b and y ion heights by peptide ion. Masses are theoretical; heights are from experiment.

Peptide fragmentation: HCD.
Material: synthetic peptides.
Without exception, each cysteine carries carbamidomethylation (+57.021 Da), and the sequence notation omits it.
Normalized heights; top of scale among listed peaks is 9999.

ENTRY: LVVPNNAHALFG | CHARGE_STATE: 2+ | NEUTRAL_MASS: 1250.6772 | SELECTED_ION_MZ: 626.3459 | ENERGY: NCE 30
m/z	相対強度	帰属
213.160	9999	b2
223.108	1300	y2
312.228	1000	b3
470.735	2900	y9++
520.270	900	y10++
544.288	500	y5
615.325	100	y6
729.368	200	y7
843.411	300	y8
940.464	4399	y9
1029.584	100	b10
1039.532	900	y10

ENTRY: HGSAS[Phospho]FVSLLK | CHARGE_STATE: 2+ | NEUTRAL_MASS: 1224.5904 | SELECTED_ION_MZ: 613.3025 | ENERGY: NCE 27
m/z	相対強度	帰属
147.113	9999	y1
195.088	7699	b2
260.197	6401	y2
282.120	1600	b3
353.157	1100	b4
373.281	1899	y3
460.313	4899	y4
559.381	1000	y5
706.450	2700	y6
766.292	1899	b7
853.324	1400	b8
966.408	2800	b9
1031.517	3100	y9
1079.492	2400	b10
1088.539	4799	y10

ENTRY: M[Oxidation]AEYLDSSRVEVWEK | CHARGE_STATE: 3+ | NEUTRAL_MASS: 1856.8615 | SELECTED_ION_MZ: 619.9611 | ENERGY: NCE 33
m/z	相対強度	帰属
147.113	9999	y1
219.080	7099	b2
276.155	4199	y2
281.155	500	y4++
348.122	4799	b3
462.235	3899	y3
516.777	700	y8++
560.293	7597	y9++
561.303	3000	y4
617.807	8798	y10++
674.349	7597	y11++
690.346	1200	y5
755.880	9599	y12++
789.414	500	y6
820.402	6899	y13++
855.920	2099	y14++
1032.547	500	y8
1119.579	1000	y9
1234.606	1700	y10

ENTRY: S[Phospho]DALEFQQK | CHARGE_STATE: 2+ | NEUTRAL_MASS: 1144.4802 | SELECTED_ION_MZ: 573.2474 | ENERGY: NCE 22
m/z	相対強度	帰属
147.113	900	y1
275.171	1100	y2
283.033	1300	b2
354.070	5800	b3
396.716	700	y6++
403.230	1400	y3
432.235	800	y7++
467.154	1400	b4
550.298	7099	y4
596.196	1400	b5
679.341	9999	y5
743.265	100	b6
792.425	8500	y6
863.462	1400	y7
978.489	300	y8
999.382	100	b8

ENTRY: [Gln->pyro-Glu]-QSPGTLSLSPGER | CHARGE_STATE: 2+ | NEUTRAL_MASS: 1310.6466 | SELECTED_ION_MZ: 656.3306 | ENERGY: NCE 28
m/z	相対強度	帰属
175.119	500	y1
296.124	200	b3
353.146	400	b4
361.183	200	y3
454.193	2400	b5
458.236	4699	y4
545.268	6699	y5
557.299	7997	y11++
567.277	700	b6
654.309	600	b7
658.352	3000	y6
745.384	9999	y7
854.425	100	b9
858.468	3501	y8
959.516	400	y9
1016.537	500	y10

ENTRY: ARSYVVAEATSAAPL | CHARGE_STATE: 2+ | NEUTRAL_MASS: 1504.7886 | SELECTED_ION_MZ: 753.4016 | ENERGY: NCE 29
m/z	相対強度	帰属
229.155	9999	y2
300.192	700	y3
374.211	100	b7++
438.732	900	b8++
474.251	1100	b9++
524.775	300	b10++
577.309	200	b5
676.378	600	b6
747.415	400	b7
876.457	900	b8
947.495	600	b9
1048.542	300	b10
1135.574	200	b11
1206.611	1100	b12
1277.648	6401	b13
1278.658	2500	y13

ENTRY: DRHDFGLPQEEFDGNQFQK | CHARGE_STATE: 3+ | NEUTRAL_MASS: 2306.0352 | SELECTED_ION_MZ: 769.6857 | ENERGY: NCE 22
m/z	相対強度	帰属
147.113	500	y1
272.135	100	b2
275.171	300	y2
364.659	400	b6++
409.194	200	b3
421.201	1300	b7++
422.240	600	y3
469.728	400	b8++
492.233	300	y8++
524.221	500	b4
533.757	1400	b9++
550.298	200	y4
556.754	100	y9++
598.278	1999	b10++
662.799	3300	b11++
664.341	200	y5
671.290	400	b5
721.363	1600	y6
728.311	800	b6
733.831	9999	y12++
736.334	1100	b12++
790.373	200	y13++
793.847	1200	b13++
822.358	200	b14++
836.390	1899	y7
841.395	8998	b7
879.379	200	b15++
892.418	100	y15++
943.409	500	b16++
983.458	1999	y8
1016.943	300	b17++
1066.506	300	b9
1080.972	500	b18++
1112.501	1100	y9
1195.549	200	b10
1241.543	1000	y10
1324.592	200	b11
1369.602	300	y11
1466.655	500	y12

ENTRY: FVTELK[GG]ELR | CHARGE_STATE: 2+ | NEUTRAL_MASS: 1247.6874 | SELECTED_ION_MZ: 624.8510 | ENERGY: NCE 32
m/z	相対強度	帰属
175.119	800	y1
247.144	1800	b2
288.203	900	y2
348.192	400	b3
386.737	500	y5++
417.246	1000	y3
477.234	200	b4
501.783	1000	y7++
551.317	100	y8++
659.383	1999	y4
772.468	2800	y5
832.456	100	b6
901.510	2300	y6
1002.558	9999	y7
1101.626	700	y8

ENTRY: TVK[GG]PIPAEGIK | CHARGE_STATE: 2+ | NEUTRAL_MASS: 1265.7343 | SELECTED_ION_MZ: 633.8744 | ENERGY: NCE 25
m/z	相対強度	帰属
147.113	200	y1
201.123	700	b2
317.218	300	y3
443.261	4699	b3
517.298	100	y5
533.816	7997	y9++
583.351	300	y10++
614.351	1300	y6
653.398	200	b5
727.435	200	y7
824.488	9999	y8
1066.625	1300	y9